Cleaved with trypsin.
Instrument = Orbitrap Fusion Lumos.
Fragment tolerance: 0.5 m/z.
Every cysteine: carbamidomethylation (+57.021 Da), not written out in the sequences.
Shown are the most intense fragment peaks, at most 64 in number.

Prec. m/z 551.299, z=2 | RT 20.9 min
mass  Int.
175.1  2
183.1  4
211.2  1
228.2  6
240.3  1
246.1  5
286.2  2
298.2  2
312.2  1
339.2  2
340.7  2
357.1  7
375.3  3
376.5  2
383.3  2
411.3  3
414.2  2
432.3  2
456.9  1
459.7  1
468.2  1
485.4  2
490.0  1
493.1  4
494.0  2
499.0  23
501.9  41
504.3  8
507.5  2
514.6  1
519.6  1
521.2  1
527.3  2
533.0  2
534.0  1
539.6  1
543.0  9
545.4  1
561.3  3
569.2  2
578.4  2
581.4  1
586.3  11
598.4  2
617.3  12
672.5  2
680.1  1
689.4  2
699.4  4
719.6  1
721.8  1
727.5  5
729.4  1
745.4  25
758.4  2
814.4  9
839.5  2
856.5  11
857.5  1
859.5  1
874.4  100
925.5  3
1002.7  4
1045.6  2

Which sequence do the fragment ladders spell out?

From precursor m/z 551.299 and charge 2+, the neutral mass comes to 1100.583 Da.

The y ladder begins at 19.018 (water plus a proton) and is read from the C-terminus:
y1 175.1: +156.1 = R
y2 246.1: +71.0 = A
y3 375.3: +129.2 = E
y4 504.3: +129.0 = E
y5 617.3: +113.0 = L/I
y6 745.4: +128.1 = K/Q
y7 874.4: +129.0 = E
y8 1002.7: +128.3 = K/Q
Beyond the last y ion, up to the whole peptide (MH+): 98.9 = V

b series read N-terminus first; origin at a proton (1.007):
b? 598.4: +597.4 = an open gap
b? 727.5: +129.1 = E
b? 856.5: +129.0 = E
Final b -> MH+ less water: 227.1 = a gap that may be A + R, or K/Q + V, or L/I + N (this step gives no order)

The matching sequence is VKEQLEEAR, which has a calculated mass of 1100.583 Da. These steps cannot tell L from I or K from Q.

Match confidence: 0.99
What each peak is: 175.1 = y1 +R | 246.1 = y2 +A | 375.3 = y3 +E | 504.3 = y4 +E | 617.3 = y5 +L | 745.4 = y6 +Q | 874.4 = y7 +E | 1002.7 = y8 +K | 501.9 = y8^2 | 598.4 = b5 | 727.5 = b6 +E | 856.5 = b7 +E | 699.4 = a6